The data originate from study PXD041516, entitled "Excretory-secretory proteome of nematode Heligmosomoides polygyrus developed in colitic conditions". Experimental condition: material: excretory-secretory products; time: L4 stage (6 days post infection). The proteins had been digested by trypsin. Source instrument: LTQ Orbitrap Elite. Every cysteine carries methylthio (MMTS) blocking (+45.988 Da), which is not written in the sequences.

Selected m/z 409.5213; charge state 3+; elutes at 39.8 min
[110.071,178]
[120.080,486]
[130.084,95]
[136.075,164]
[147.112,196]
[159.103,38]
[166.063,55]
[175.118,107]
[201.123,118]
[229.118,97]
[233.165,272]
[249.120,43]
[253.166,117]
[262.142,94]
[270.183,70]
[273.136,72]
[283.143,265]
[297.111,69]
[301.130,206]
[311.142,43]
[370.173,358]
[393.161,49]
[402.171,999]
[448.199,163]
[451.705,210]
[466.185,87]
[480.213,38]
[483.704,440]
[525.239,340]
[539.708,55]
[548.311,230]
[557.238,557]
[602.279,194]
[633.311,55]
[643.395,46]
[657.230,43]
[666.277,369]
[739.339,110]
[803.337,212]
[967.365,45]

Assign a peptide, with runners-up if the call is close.
LFYHGEM[Oxidation]ADK
How sure: 99%
Next best: none

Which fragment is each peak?
y(1) 147.11 | y(2) 262.14 | y(4) 480.21 | y(6) 666.28 | y(7) 803.34 | y(7)++ 402.17 | y(8)++ 483.70 | y(9)++ 557.24 | y(6)-CH4SO 602.28 | y(7)-CH4SO 739.34 | y(7)-CH4SO++ 370.17 | y(8)-CH4SO++ 451.71 | y(9)-CH4SO++ 525.24 | a(2) 233.17 | YH-CO internal 273.14 | FY-CO internal 283.14 | YH internal 301.13 | FY internal 311.14 | FYH internal 448.20 | imm. H 110.07 | imm. F 120.08 | imm. Y 136.08

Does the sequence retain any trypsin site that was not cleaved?
Zero.

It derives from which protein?
Tudor domain-containing protein (A0A183G4X1), residues 147 to 156; the same sequence is also encoded elsewhere (other genes: 1).

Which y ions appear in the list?
y1, y2, y4, y6, y7, y8 and y9.

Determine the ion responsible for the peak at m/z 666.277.
The ion observed at m/z 666.277 is y(6). It represents the last 6 residues (GEMADK), charge 1+.